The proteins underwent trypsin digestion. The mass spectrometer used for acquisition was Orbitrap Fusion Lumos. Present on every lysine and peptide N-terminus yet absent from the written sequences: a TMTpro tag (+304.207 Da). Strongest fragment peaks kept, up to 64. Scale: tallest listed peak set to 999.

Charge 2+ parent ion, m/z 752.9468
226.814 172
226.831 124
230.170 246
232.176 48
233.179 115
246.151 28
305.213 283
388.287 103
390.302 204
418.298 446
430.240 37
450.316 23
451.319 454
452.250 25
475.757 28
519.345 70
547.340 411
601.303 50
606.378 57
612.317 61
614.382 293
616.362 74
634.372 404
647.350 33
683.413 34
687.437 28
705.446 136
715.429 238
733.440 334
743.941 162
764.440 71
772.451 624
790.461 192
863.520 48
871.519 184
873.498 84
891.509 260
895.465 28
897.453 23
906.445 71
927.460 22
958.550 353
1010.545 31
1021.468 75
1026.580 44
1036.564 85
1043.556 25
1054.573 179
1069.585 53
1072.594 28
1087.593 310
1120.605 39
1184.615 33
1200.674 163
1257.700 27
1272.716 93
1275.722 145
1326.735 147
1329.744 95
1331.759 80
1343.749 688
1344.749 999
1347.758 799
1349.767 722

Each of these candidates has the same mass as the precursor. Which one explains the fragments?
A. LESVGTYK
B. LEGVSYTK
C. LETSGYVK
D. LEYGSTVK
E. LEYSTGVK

LESVGTYK (A). How many b and y ions match? 14 for A, 8 for B, 6 for C, 6 for D and 6 for E.

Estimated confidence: very strong
What each peak is:
y1 451.319
y2 614.382
y3 715.429
y4 772.451
y5 871.519
y6 958.550
y7 1087.593
b1 418.298
b2 547.340
b3 634.372
b4 733.440
b5 790.461
b6 891.509
b7 1054.573
y7-H2O 1069.585
b3-H2O 616.362
b6-H2O 873.498
b7-H2O 1036.564
a1 390.302
a2 519.345
a3 606.378
a4 705.446
a6 863.520
a7 1026.580
precursor-H2O^2 743.941
intact tag 305.213